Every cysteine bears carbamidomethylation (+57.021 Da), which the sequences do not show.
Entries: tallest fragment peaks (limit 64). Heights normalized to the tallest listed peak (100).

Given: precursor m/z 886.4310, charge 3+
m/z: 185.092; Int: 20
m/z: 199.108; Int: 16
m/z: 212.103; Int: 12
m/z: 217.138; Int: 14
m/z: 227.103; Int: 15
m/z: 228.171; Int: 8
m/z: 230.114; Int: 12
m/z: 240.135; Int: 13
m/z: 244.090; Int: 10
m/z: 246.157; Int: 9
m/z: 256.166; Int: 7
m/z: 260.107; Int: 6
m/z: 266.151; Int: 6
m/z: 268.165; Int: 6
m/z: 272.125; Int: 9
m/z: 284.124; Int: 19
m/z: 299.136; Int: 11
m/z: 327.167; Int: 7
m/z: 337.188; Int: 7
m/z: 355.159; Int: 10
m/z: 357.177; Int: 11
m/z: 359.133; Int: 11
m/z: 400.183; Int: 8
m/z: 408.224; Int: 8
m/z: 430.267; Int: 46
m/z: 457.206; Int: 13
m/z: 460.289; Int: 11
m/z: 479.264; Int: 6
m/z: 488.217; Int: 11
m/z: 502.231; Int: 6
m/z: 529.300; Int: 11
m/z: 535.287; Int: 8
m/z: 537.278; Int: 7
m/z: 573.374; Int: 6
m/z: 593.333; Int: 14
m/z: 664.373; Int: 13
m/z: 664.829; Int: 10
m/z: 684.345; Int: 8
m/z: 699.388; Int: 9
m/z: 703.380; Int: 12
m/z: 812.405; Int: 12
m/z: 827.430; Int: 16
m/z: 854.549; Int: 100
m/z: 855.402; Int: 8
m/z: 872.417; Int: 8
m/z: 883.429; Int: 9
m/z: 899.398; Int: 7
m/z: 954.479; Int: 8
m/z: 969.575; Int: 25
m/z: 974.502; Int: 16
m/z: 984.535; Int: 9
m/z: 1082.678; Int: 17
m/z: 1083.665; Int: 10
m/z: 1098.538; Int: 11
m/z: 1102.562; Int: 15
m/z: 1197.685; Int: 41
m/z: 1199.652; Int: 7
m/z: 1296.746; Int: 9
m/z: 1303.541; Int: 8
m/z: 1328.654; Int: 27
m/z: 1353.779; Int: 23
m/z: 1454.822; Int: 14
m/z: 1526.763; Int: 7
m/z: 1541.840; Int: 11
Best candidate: MLNEIDGVVCPTPEGAFYAYPSVK 0.90
PTMs: only the fixed ones
Formula: C120H181N27O37S2
Monoisotopic mass: 2656.2553 Da
Precursor error: +6.0 ppm
Matched intensity: 33%
Bond coverage: 10 of 23
Order taken from the database: M1-E4, I5-V8, V9-C10, P11-T12, P13-E14, G15-A16, P21-K24
Annotation: 217.138: a2+, 228.171: y2-H2O+, 256.166: internal GVV, 272.125: internal DGV, 284.124: internal PEG, 355.159: internal PEGA, 357.177: internal LNE, 430.267: y4+, 488.217: b4+, 502.231: internal PEGAF, 593.333: y5+, 664.373: y6+, 664.829: y12++, 827.430: y7+, 855.402: b8-NH3+, 872.417: b8+, 954.479: b9-NH3+, 974.502: y8+, 1102.562: y10+, 1328.654: y12+, 1526.763: y14+

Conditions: The biological source of the sample is Streptomyces peucetius subsp. caesius. Protein digestion was performed with trypsin. Fragmentation was carried out by HCD, with Q Exactive HF as the instrument.